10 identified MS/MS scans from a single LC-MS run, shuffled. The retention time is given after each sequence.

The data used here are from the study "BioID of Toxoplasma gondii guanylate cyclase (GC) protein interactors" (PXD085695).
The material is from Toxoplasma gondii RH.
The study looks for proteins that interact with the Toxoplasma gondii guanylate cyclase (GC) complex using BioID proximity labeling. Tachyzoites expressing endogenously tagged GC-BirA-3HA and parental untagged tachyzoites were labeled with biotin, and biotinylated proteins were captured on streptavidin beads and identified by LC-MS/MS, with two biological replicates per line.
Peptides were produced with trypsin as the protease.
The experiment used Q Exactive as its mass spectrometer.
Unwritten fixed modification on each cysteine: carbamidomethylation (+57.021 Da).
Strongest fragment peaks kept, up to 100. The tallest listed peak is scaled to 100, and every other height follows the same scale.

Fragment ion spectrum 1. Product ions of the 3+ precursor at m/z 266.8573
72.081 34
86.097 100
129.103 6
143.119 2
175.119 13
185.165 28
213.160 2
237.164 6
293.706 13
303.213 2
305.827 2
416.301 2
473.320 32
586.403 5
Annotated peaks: y(1) +R (175.119), y(2) +K (303.213), y(3) +L (416.301), y(4) +G (473.320), y(4)++ (237.164), y(5) +L (586.403), y(5)++ (293.706), b(2) +LV (213.160), a(2) (185.165), V immonium (72.081), L/I immonium (86.097)
Candidate sequences:
1. LVLGLKR (high)
Recorded at 30.7 min

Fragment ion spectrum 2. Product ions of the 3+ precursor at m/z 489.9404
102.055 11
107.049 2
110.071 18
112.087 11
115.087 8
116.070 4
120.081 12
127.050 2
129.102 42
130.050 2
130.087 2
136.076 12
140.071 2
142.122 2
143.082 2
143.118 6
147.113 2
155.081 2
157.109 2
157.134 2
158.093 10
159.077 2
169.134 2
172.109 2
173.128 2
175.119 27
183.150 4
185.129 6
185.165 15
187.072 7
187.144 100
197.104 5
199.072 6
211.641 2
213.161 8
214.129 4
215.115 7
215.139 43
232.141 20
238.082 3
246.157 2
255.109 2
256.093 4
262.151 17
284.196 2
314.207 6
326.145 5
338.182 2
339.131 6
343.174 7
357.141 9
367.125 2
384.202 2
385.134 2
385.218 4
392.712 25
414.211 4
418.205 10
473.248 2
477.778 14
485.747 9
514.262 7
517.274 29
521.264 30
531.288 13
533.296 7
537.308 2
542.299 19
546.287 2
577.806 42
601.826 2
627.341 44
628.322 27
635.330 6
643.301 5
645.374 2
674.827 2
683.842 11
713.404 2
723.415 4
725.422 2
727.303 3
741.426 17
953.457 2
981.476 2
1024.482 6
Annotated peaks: y(1) +R (175.119), y(2) +G (232.141), y(6) (628.322), y(7)++ +R (392.712), y(9)++ +AD (485.747), y(10)++ +A (521.264), y(11)++ +L (577.806), y(12)++ +V (627.341), b(2) +TL (215.139), b(3) +V (314.207), y(1)-H2O (157.109), y(1)-NH3 (158.093), y(2)-H2O (214.129), y(2)-NH3 (215.115), y(3)-NH3 (343.174), y(7)-NH3++ (384.202), y(9)-NH3 (953.457), a(2) (187.144), int AA-CO (115.087), int AA (143.082), int PG (155.081), int LA-CO (157.134), int AD-CO (159.077), int LA (185.129), int LV-CO (185.165), int AD (187.072), int LV (213.161), int VLA (284.196), int AADR (414.211), R-NH3 immonium (112.087)
Candidate sequences:
1. TLVLAADRPGNQGR (high)
Recorded at 31.0 min

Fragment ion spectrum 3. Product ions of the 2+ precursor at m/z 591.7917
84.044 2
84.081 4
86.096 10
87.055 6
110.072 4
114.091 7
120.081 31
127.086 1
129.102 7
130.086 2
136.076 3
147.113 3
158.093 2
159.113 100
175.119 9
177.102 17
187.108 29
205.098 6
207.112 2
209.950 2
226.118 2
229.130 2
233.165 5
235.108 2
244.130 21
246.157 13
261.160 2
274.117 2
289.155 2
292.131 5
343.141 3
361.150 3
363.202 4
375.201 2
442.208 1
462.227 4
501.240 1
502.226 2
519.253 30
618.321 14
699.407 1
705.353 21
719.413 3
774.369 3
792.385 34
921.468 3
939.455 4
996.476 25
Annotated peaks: y(1) +R (175.119), y(2) +A (246.157), y(3) +E (375.201), y(4) +S (462.227), y(5) +G (519.253), y(6) +V (618.321), y(7) +S (705.353), y(8) +S (792.385), y(9) +F (939.455), y(10) +G (996.476), b(2) +SV (187.108), b(3) +G (244.130), y(1)-NH3 (158.093), y(2)-NH3 (229.130), y(5)-H2O (501.240), y(5)-NH3 (502.226), y(8)-H2O (774.369), b(3)-H2O (226.118), a(2) (159.113), int GF-CO (177.102), int GF (205.098), int FS-CO (207.112), int FS (235.108), int GFS-H2O (274.117), int GFS (292.131), E-H2O immonium (84.044), F immonium (120.081)
Candidate sequences:
1. SVGFSSVGSEAR (high)
Recorded at 37.3 min

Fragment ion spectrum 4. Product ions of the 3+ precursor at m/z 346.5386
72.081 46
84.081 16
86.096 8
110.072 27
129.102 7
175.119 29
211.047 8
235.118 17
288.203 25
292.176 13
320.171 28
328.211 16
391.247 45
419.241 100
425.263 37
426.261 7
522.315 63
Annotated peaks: y(1) +R (175.119), y(2) +L (288.203), y(3) +H (425.263), y(4) +P (522.315), b(2) +RY (320.171), b(3) +V (419.241), a(2) (292.176), a(3) (391.247), int PH (235.118), V immonium (72.081), L/I immonium (86.096), H immonium (110.072)
Candidate sequences:
1. RYVPPHLR (high)
Recorded at 16.9 min

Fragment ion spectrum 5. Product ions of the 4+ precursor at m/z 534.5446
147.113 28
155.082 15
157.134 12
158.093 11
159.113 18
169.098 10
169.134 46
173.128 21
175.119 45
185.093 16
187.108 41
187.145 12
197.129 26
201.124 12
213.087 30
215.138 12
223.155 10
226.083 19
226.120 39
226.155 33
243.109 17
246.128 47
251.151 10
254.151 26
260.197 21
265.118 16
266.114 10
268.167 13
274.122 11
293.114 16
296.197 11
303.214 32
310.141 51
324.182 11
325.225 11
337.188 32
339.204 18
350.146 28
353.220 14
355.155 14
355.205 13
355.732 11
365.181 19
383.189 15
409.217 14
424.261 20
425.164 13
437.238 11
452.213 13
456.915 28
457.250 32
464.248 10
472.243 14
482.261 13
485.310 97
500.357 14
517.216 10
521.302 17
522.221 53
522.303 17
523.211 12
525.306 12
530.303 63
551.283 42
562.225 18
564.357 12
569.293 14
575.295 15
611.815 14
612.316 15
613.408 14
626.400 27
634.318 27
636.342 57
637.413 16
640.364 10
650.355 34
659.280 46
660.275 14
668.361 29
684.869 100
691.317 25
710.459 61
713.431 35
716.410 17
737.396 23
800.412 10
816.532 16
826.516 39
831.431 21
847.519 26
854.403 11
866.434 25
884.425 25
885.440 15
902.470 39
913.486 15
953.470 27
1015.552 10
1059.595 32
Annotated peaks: y(1) +K (147.113), y(2) +I (260.197), y(4) +PQ (485.310), y(5) +K (613.408), y(6) +P (710.459), y(6)++ (355.732), y(7) +H (847.519), y(7)++ (424.261), y(9) +PD (1059.595), y(9)++ (530.303), y(11)++ +PD (636.342), y(12)++ +P (684.869), y(12)+++ (456.915), y(18)+++ (650.355), b(2) +VS (187.108), b(5) +VEG (472.243), b(6) +P (569.293), b(7) +V (668.361), y(9)-H2O++ (521.302), b(2)-H2O (169.098), b(3)-H2O (268.167), b(6)-H2O (551.283), a(2) (159.113), a(7) (640.364), int GPV (254.151), int PVV (296.197), int PPD (310.141), int PQI (339.204), int PDH (350.146), int GPVV (353.220), int PDPD (425.164), int PPDPD (522.221), int PDPDH (562.225), int PDHPK (575.295), int PPDPDH (659.280), y(12)+++ iso1 (457.250)
Candidate sequences:
1. VSVEGPVVPPDPDHPKPQIK (high)
Recorded at 49.4 min

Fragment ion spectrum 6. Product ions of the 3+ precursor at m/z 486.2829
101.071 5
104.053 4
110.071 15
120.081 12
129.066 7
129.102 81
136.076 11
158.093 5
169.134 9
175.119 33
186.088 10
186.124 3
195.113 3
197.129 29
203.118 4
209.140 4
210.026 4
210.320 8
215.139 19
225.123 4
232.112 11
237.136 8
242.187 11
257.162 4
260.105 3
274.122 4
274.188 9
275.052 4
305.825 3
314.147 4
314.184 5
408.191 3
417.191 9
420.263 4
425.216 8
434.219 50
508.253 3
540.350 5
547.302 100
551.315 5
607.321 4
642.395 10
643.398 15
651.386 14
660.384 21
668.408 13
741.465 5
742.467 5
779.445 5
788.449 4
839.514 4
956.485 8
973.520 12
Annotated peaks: y(1) +R (175.119), y(2) +V (274.188), y(3) +C (434.219), y(4) +I (547.302), y(5) +I (660.384), y(6) +Q (788.449), y(8) +GQ (973.520), y(9)++ +K (551.315), y(1)-NH3 (158.093), y(2)-NH3 (257.162), y(3)-NH3 (417.191), b(2)-H2O (225.123), b(6)-H2O (651.386), b(7)-H2O (779.445), a(2) (215.139), int GQ (186.088), int KG (186.124), int CV-CO (232.112), int LK (242.187), int CV (260.105), int IC (274.122), int GQQ (314.147), int KGQ (314.184), Q immonium (101.071)
Candidate sequences:
1. ELLKGQQIICVR (high)
Recorded at 55.3 min

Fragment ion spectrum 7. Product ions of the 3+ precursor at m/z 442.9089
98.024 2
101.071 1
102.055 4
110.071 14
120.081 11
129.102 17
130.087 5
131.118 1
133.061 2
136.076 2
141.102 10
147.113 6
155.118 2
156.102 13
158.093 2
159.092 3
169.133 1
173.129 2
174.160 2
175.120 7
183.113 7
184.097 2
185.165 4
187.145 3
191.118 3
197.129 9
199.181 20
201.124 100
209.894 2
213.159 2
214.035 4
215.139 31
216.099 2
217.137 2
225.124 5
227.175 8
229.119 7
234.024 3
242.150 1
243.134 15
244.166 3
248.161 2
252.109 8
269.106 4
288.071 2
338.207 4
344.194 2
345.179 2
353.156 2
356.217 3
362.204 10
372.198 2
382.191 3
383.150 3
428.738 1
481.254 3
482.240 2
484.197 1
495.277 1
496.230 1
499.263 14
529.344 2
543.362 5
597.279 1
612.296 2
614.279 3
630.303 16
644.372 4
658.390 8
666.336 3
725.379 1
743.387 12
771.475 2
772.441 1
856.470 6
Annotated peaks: y(1) +K (147.113), y(2) +T (248.161), y(3) +N (362.204), y(4) +H (499.263), y(5) +M (630.303), y(6) +L (743.387), y(6)++ (372.198), y(7) +L (856.470), y(7)++ (428.738), b(2) +DI (229.119), y(1)-H2O (129.102), y(1)-NH3 (130.087), y(3)-H2O (344.194), y(3)-NH3 (345.179), y(4)-H2O (481.254), y(4)-NH3 (482.240), y(5)-H2O (612.296), y(6)-H2O (725.379), a(2) (201.124), int LL-CO (199.181), int IE-CO (215.139), int NT (216.099), int IE-H2O (225.124), int LL (227.175), int IE (243.134), int HN (252.109), int MH (269.106), int IEL-H2O (338.207), int HNT (353.156), int IEL (356.217), int LMH (382.191), int MHN (383.150), int MHNT (484.197), int LLMH (495.277), E immonium (102.055), H immonium (110.071)
Candidate sequences:
1. DIELLLMHNTK (high)
Recorded at 73.3 min

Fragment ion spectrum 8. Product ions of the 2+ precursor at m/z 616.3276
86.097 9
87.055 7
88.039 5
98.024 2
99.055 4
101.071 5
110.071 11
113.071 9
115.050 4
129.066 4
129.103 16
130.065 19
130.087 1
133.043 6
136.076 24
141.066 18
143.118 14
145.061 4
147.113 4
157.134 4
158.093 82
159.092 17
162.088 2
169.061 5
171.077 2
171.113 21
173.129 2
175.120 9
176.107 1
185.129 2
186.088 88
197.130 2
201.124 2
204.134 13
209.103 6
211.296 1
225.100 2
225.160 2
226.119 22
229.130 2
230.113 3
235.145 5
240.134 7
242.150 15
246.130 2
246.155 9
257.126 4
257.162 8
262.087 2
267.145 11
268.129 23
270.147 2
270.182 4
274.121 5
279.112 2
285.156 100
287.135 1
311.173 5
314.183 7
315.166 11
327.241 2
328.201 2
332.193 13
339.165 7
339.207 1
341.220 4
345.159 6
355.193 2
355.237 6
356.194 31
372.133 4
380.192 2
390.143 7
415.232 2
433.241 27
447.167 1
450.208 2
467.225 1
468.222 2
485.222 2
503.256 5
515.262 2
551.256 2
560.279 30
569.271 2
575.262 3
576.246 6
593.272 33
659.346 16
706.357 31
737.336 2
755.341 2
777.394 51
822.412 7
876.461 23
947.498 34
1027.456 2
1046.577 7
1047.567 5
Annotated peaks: y(1) +K (147.113), y(2) +G (204.134), y(3) +Q (332.193), y(4) +T (433.241), y(5) +C (593.272), y(6) +L (706.357), y(7) +A (777.394), y(8) +V (876.461), y(9) +A (947.498), y(10) +V (1046.577), b(2) +NA (186.088), b(3) +V (285.156), b(4) +A (356.194), y(1)-H2O (129.103), y(1)-NH3 (130.087), y(3)-H2O (314.183), y(3)-NH3 (315.166), y(4)-H2O (415.232), y(5)-H2O (575.262), y(5)-NH3 (576.246), y(7)-H2O++ (380.192), b(2)-NH3 (169.061), b(3)-H2O (267.145), b(3)-NH3 (268.129), b(4)-NH3 (339.165), a(1) (87.055), a(2) (158.093), a(3) (257.162), a(4) (328.201), int AV-CO (143.118), int AL-CO (157.134), int AV (171.113), int AL (185.129), int TQ (230.113), int AVA (242.150), int LC-CO (246.130), int CT (262.087), int VAV (270.182), int LC (274.121), int TQG (287.135), int AVAV (341.220), int ALC (345.159), int AVAL (355.237), int CTQ-H2O (372.133), int CTQ (390.143), int CTQG (447.167), L/I immonium (86.097), Q immonium (101.071), C(cam) immonium (133.043)
Candidate sequences:
1. NAVAVALCTQGK (high)
Recorded at 39.1 min

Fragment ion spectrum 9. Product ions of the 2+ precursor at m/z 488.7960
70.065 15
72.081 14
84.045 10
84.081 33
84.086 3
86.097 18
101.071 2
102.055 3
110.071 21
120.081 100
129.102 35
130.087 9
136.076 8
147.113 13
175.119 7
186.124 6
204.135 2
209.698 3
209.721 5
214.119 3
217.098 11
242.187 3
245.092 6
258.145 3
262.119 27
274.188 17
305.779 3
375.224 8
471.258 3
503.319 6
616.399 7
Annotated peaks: y(1) +K (147.113), y(3) +VE (375.224), y(4) +K (503.319), y(5) +L (616.399), b(2) +FN (262.119), y(1)-H2O (129.102), y(1)-NH3 (130.087), y(2)-H2O (258.145), b(2)-NH3 (245.092), int NV-CO (186.124), int NV (214.119), int LK (242.187), V immonium (72.081), E-H2O immonium (84.045), K-NH3 immonium (84.081), L/I immonium (86.097), E immonium (102.055), F immonium (120.081)
Candidate sequences:
1. FNVLKVEK (high)
Recorded at 36.1 min

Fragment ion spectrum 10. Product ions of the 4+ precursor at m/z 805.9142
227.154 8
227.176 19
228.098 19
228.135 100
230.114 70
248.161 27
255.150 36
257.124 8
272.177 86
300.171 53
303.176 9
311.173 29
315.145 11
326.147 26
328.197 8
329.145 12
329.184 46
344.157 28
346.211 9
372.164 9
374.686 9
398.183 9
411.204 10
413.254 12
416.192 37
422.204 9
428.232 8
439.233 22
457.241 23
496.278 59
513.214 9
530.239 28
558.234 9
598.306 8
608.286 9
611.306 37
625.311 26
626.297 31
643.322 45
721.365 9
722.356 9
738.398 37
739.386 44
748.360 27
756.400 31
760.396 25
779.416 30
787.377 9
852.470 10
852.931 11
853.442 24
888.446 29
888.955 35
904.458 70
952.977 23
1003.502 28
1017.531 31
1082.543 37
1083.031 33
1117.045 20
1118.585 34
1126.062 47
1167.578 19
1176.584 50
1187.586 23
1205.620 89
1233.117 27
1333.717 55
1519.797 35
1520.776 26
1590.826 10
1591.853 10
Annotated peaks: y(2) +TK (248.161), y(4) +TF (496.278), y(5) +D (611.306), y(6) +H (748.360), y(6)++ (374.686), y(8) +VG (904.458), y(9) +L (1017.531), y(10) +T (1118.585), y(11) +S (1205.620), y(12) +K (1333.717), y(13) +W (1519.797), y(13)++ (760.396), y(14) +A (1590.826), y(15)++ +N (852.931), y(16)++ +A (888.446), y(17)++ +E (952.977), y(18)++ +T (1003.502), y(20)++ +GT (1082.543), y(21)++ +S (1126.062), y(22)++ +T (1176.584), y(23)++ +L (1233.117), b(2) +IN (228.135), b(3) +T (329.184), b(4) +Q (457.241), b(5) +W (643.322), b(6) +L (756.400), y(7)-H2O (787.377), y(11)-H2O (1187.586), y(21)-H2O++ (1117.045), y(22)-H2O++ (1167.578), b(3)-H2O (311.173), b(4)-H2O (439.233), b(5)-H2O (625.311), b(5)-NH3 (626.297), b(6)-H2O (738.398), b(6)-NH3 (739.386), b(7)-NH3 (852.470), int LL (227.176), int TQ (230.114), int ANA (257.124), int WL-CO (272.177), int WL (300.171), int QW (315.145), int NTQ-H2O (326.147), int NTQ (344.157), int TQW-H2O (398.183), int WLL (413.254), int TQW (416.192), int QWL (428.232), int NTQW (530.239), y(16)++ iso1 (888.955)
Candidate sequences:
1. INTQWLLTSGTTEANAWKSTLVGHDTFTK (high)
Recorded at 104.5 min